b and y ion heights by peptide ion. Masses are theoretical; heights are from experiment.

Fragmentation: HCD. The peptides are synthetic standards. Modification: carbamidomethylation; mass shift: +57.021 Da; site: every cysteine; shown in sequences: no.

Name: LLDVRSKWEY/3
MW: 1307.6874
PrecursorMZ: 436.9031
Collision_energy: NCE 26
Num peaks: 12
182.08 6 y1
227.18 6 b2
311.12 1 y2
342.20 3 b3
484.25 35 y7^2
497.20 1 y3
499.79 1 b8^2
541.77 81 y8^2
564.31 2 b9^2
598.31 100 y9^2
712.33 1 y5
868.43 1 y6

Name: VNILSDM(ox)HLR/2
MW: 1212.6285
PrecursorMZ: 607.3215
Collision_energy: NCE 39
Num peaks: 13
175.12 19 y1
214.12 100 b2
288.20 7 y2
327.20 8 b3
344.17 1 y5^2
387.68 3 y6^2
425.26 9 y3
444.22 2 y7^2
572.30 7 y4
687.32 3 y5
774.36 18 y6
887.44 14 y7
1000.52 2 y8

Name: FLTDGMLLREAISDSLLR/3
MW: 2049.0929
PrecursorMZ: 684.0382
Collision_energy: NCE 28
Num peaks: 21
175.12 3 y1
261.16 15 b2
362.21 3 b3
477.23 1 b4
488.32 4 y4
580.33 2 y10^2
588.81 1 b10^2
603.35 1 y5
624.33 2 b11^2
636.87 4 y11^2
690.38 8 y6
693.41 4 y12^2
758.93 2 y13^2
787.44 20 y14^2
803.46 3 y7
844.95 20 y15^2
874.50 1 y8
895.48 100 y16^2
952.02 9 y17^2
1003.54 1 y9
1247.65 1 b11

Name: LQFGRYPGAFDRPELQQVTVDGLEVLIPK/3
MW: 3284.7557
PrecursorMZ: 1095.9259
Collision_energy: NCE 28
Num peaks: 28
147.11 5 y1
242.15 1 b2
244.17 100 y2
357.25 11 y3
470.33 3 y4
569.40 3 y5
602.34 1 b5
704.86 4 b12^2
817.91 2 b14^2
868.55 5 y8
874.45 3 b15^2
938.48 4 b16^2
1002.51 6 b17^2
1017.58 7 y18^2
1052.04 17 b18^2
1102.57 8 b19^2
1152.10 11 b20^2
1209.61 26 b21^2
1238.12 18 b22^2
1252.61 7 b11
1294.67 8 b23^2
1342.72 1 y24^2
1359.19 26 b24^2
1408.71 16 b12
1408.72 16 b25^2
1465.26 23 b26^2
1521.81 50 b27^2
1522.81 57 y27^2

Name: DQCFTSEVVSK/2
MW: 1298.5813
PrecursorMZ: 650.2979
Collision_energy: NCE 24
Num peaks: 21
147.11 4 y1
234.14 25 y2
244.09 70 b2
333.21 16 y3
404.12 39 b3
432.28 7 y4
448.74 1 y8^2
528.76 28 y9^2
551.19 5 b4
561.32 6 y5
592.78 4 y10^2
648.36 25 y6
652.24 5 b5
739.27 1 b6
749.40 57 y7
868.31 2 b7
896.47 65 y8
967.38 5 b8
1056.50 100 y9
1066.45 4 b9
1153.48 1 b10

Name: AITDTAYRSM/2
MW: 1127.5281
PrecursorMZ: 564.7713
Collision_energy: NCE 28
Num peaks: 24
150.06 4 y1
185.13 57 b2
237.09 7 y2
286.18 18 b3
314.15 1 y5^2
364.67 3 y6^2
393.19 11 y3
401.20 4 b4
422.19 1 y7^2
446.73 1 b8^2
472.71 8 y8^2
490.25 1 b9^2
502.25 5 b5
529.25 2 y9^2
556.25 40 y4
573.29 2 b6
627.29 29 y5
728.34 39 y6
736.35 1 b7
843.37 31 y7
892.45 4 b8
944.41 100 y8
979.48 1 b9
1057.50 1 y9

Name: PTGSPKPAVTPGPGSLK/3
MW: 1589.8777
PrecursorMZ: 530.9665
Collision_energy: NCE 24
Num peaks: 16
147.11 20 y1
199.11 27 b2
328.19 64 y7^2
333.18 12 b7^2
343.16 10 b4
368.70 11 b8^2
378.72 15 y8^2
418.24 28 b9^2
512.30 22 y11^2
558.32 15 y6
655.38 100 y7
666.35 20 b15^2
696.90 56 y15^2
747.42 72 y16^2
756.43 30 y8
835.47 15 b9

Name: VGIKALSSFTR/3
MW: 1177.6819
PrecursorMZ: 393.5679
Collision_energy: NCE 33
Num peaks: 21
157.10 11 b2
175.12 33 y1
212.12 4 y3^2
255.64 2 y4^2
270.18 3 b3
276.17 48 y2
299.15 1 y5^2
423.24 54 y3
455.26 39 y8^2
469.31 14 b5
502.79 1 b10^2
510.27 65 y4
511.80 1 y9^2
540.31 7 y10^2
582.40 7 b6
597.30 81 y5
669.43 2 b7
710.38 60 y6
756.46 1 b8
781.42 100 y7
909.52 21 y8

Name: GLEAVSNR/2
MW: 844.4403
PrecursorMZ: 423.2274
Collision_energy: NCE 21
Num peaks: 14
171.11 63 b2
175.12 5 y1
238.13 8 y4^2
289.16 9 y2
300.16 27 b3
338.17 8 y6^2
371.19 22 b4
376.19 81 y3
394.72 2 y7^2
470.26 8 b5
475.26 60 y4
546.30 97 y5
557.29 1 b6
675.34 100 y6

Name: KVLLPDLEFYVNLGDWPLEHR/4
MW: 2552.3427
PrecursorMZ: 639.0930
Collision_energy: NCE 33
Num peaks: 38
156.59 1 y2^2
175.12 22 y1
228.17 4 b2
276.20 2 b5^2
312.18 41 y2
326.18 38 y5^2
333.71 3 b6^2
341.25 12 b3
390.25 2 b7^2
419.22 18 y6^2
441.22 16 y3
454.34 55 b4
454.78 4 b8^2
476.74 2 y7^2
500.25 2 y12^3
505.25 19 y8^2
528.31 3 b9^2
549.28 2 y13^3
551.39 2 b5
554.30 13 y4
561.79 23 y9^2
618.81 46 y10^2
651.36 100 y5
666.42 74 b6
668.34 43 y11^2
749.88 25 y12^2
779.50 32 b7
823.41 16 y13^2
837.44 40 y6
887.93 3 y14^2
908.55 36 b8
952.46 11 y7
1009.48 45 y8
1055.61 15 b9
1122.57 10 y9
1218.68 4 b10
1236.61 10 y10
1335.68 2 y11

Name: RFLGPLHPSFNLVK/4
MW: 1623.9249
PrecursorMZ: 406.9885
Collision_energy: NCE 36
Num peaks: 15
147.11 24 y1
246.18 11 y2
304.18 100 b2
359.27 5 y3
402.73 2 y7^2
411.24 5 b7^2
417.26 14 b3
471.26 2 y8^2
473.31 2 y4
474.28 15 b4
620.38 2 y5
684.42 11 b6
707.41 5 y6
804.46 21 y7
821.48 8 b7

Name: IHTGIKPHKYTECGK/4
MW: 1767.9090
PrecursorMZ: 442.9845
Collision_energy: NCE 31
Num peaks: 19
147.11 23 y1
204.13 19 y2
251.15 87 b2
338.21 10 b9^3
352.20 13 b3
364.16 35 y3
373.85 33 y9^3
409.22 24 b4
493.21 17 y4
506.93 100 y13^3
511.74 40 y8^2
522.30 14 b5
552.62 83 y14^3
560.27 87 y9^2
594.26 48 y5
624.31 15 y10^2
709.37 22 y12^2
757.32 55 y6
885.41 34 y7